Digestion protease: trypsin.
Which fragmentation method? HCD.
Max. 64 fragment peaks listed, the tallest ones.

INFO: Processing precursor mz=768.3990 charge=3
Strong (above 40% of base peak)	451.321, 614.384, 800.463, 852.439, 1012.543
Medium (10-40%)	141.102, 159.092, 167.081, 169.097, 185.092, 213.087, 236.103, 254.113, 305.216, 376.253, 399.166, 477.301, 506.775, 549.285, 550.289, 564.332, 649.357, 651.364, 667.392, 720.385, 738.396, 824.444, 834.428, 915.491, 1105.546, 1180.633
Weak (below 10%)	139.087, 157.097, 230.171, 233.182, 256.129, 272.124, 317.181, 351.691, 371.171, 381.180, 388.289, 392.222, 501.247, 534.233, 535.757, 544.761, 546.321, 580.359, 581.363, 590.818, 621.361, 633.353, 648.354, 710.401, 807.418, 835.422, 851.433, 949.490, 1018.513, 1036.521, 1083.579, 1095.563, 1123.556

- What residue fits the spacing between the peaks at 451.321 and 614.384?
  Between the peaks lies a gap of 163.063, matching tyrosine (Y), for which the residue mass is 163.063.

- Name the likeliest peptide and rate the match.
  [+304.2071]-ATSSSNPSSPAPDWYK[+304.2071]
Assignment confidence: almost certain

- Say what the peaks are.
  y1	451.321
y2	614.384
y3	800.463
y4	915.491
y5	1012.543
y5^2+	506.775
y6	1083.579
y7	1180.633
y7^2+	590.818
b1	376.253
b2	477.301
b3	564.332
b4	651.364
b5	738.396
b6	852.439
b7	949.490
b8	1036.521
b9	1123.556
y3-17^2+	392.222
b3-18	546.321
b4-18	633.353
b5-18	720.385
b6-18	834.428
b8-18	1018.513
b9-18	1105.546
a5	710.401
a6	824.444
a9	1095.563
int. PA-28	141.102
int. PS-28	157.097
int. PS-18	167.081
int. PA	169.097
int. PS	185.092
int. PD	213.087
int. PSS-18	254.113
int. SPA	256.129
int. PSS	272.124
int. PAPD	381.180
int. PDW	399.166
imm. W	159.092
whole tag	305.216

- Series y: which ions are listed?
  y1, y2, y3, y4, y5, y6 and y7.

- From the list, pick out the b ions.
  b1, b2, b3, b4, b5, b6, b7, b8 and b9.

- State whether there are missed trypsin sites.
  None present.